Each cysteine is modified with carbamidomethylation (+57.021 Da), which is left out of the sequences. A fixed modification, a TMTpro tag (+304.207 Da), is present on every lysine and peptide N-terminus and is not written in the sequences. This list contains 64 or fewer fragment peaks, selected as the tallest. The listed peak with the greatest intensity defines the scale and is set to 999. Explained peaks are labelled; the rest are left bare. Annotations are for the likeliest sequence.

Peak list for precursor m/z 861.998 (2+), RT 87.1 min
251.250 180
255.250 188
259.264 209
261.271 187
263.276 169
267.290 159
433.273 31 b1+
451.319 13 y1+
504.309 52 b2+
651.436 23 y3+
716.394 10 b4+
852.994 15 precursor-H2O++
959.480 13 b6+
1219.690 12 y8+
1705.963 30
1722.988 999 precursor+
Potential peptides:
- QAPDNEISIK	fairly high, 90%
Formula: C63[13C]14H129N15[15N]4O24
Intensity explained: 51%
Bond coverage: 6 of 9
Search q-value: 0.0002
Protein match: Cell growth-regulating nucleolar protein (Lyar, G3GWE6)
Position in protein: 324-333
Residues the ladder does not order: P3-D4, N5-E6, S8-I9

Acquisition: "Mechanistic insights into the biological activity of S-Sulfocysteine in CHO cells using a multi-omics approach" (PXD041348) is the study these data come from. This one is from Cricetulus griseus. Sample conditions: run type: fraction series; strain: CHO-K1 GS; material: cells; extract: tryptic peptides, high pH reversed-phase fraction; fraction: fraction 2. Protease for the digest: trypsin. Which instrument? timsTOF Pro.